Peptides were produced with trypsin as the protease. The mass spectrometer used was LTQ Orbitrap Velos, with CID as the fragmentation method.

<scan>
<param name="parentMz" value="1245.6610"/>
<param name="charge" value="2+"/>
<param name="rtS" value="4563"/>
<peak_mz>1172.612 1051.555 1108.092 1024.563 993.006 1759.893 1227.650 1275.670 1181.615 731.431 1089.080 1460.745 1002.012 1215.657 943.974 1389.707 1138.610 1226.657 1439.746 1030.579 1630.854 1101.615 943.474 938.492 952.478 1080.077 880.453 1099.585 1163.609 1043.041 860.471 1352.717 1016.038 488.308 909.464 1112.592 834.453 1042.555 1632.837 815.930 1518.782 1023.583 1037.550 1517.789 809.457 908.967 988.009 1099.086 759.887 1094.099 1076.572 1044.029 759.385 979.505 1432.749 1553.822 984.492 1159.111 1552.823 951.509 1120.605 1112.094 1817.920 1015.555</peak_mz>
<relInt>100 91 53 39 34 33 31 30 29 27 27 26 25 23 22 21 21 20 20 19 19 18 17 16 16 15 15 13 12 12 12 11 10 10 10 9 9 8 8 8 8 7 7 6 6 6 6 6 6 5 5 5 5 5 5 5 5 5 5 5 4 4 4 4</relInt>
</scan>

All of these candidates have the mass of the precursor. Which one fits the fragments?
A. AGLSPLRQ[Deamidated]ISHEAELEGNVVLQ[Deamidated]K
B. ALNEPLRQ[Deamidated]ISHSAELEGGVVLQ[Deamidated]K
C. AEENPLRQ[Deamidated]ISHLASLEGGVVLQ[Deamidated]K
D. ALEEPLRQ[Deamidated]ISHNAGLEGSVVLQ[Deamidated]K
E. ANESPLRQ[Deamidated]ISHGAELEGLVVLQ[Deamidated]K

Result: D, ALEEPLRQ[Deamidated]ISHNAGLEGSVVLQ[Deamidated]K.

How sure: 98%
Assigned peaks: 1172.612 b22++, 1051.555 b20++, 1108.092 b21++, 1024.563 y19++, 993.006 b19-H2O++, 1759.893 b16, 1275.670 b11, 731.431 y7, 1089.080 y20++, 1460.745 b13, 1002.012 b19++, 1215.657 y12, 943.974 b18-NH3++, 1389.707 b12, 1138.610 b10, 1439.746 y14, 1030.579 y10, 1630.854 b15, 1101.615 y11, 943.474 b18-H2O++, 938.492 b8, 952.478 b18++, 1080.077 y20-H2O++, 880.453 b16++, 1099.585 b21-NH3++, 1163.609 b22-H2O++, 1043.041 b20-NH3++, 860.471 y8, 1352.717 y13, 1016.038 y19-NH3++, 488.308 y4, 909.464 b17++ 13C, 815.930 b15++, 809.457 b7, 908.967 b17++, 1099.086 b21-H2O++, 759.887 b14++ 13C, 759.385 b14++, 1432.749 a13, 1553.822 y15 13C, 1552.823 y15, 1120.605 b10-H2O, 1015.555 y19-H2O++